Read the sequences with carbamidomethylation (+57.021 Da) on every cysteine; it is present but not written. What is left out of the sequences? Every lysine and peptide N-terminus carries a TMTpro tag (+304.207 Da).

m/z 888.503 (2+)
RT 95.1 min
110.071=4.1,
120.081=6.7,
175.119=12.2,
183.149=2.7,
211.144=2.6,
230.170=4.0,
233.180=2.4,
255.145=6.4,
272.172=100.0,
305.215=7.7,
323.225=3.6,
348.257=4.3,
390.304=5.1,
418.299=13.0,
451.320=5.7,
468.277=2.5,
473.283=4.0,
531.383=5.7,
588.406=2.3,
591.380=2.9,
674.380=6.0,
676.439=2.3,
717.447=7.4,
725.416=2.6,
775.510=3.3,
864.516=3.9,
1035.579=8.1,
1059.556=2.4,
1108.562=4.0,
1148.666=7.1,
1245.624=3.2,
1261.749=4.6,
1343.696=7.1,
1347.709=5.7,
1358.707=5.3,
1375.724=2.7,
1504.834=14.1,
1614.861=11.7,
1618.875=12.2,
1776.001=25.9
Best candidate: ILGEFGNLIAGDPR (prob. 99%)
Mods: only the fixed ones
Monoisotopic mass: 1774.9902 Da
Share of listed intensity explained: 71%
Bonds covered: 10 of 13
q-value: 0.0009
Precursor neutral mass: 1774.991 Da
Peptide ends: one end was not made by the enzyme
Order not shown by the fragments: G6-N7, A10-D12
Ion assignments: 175.119 (y1+) | 272.172 (y2+) | 1059.556 (y10+) | 1245.624 (y12+) | 1358.707 (y13+) | 418.299 (b1+) | 531.383 (b2+) | 588.406 (b3+) | 717.447 (b4+) | 864.516 (b5+) | 1035.579 (b7+) | 1148.666 (b8+) | 1261.749 (b9+) | 1504.834 (b12+) | 255.145 (y2-NH3+) | 390.304 (a1+) | 1776.001 (precursor+) | 120.081 (immonium F) | 305.215 (tag ion)

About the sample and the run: In terms of species, the sample is from Rattus norvegicus. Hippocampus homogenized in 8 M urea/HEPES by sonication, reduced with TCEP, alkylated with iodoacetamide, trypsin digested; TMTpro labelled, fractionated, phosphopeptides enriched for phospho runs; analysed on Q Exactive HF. Sample conditions: material: hippocampus; time: aged (70 weeks old at start); tmt mix: ethanol gavage and water gavage rats; fraction: 14. Enzymatic digestion was performed using trypsin. Mass spectrometer: Q Exactive HF.